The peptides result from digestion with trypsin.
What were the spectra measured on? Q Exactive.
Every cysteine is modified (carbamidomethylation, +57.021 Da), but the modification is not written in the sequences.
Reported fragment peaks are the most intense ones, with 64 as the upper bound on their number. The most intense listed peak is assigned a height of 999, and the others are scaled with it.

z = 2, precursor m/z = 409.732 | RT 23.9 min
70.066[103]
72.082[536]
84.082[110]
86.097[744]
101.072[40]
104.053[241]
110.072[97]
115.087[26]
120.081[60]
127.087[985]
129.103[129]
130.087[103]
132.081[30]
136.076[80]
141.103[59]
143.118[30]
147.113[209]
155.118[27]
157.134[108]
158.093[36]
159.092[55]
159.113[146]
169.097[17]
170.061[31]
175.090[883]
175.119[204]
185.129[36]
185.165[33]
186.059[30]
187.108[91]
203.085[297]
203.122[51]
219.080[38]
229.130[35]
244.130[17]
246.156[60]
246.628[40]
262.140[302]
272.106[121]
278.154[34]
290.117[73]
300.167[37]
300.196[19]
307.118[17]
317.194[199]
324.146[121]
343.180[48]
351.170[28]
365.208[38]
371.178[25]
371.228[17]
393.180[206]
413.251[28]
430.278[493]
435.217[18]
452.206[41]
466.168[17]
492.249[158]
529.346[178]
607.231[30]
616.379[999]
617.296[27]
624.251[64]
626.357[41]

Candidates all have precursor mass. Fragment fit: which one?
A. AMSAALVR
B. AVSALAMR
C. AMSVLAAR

AMSVLAAR, choice C. b and y ion matches: 5 for A, 1 for B and 8 for C.

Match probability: 99%
Assigned peaks: immonium V = 72.082, immonium L/I = 86.097, immonium M = 104.053, int LA-CO = 157.134, y1-NH3 = 158.093, int SV-CO = 159.113, int SV-H2O = 169.097, a2 = 175.090, y1 = 175.119, int LA = 185.129, int SV = 187.108, b2 = 203.085, int MS = 219.080, y2-NH3 = 229.130, y2 = 246.156, b3-H2O = 272.106, b3 = 290.117, y3-NH3 = 300.167, int SVL = 300.196, y3 = 317.194, y7-H2O^2 = 365.208, b4-H2O = 371.178, int SVLA = 371.228, y4-NH3 = 413.251, y4 = 430.278, y5 = 529.346, y6 = 616.379
Another precursor seems to contribute: WHQDGLVMDK (3+, m/z 410.20): y1 = 147.113, y2 = 262.140, b2 = 324.146, y3 = 393.180, b3 = 452.206, y4 = 492.249, b5 = 624.251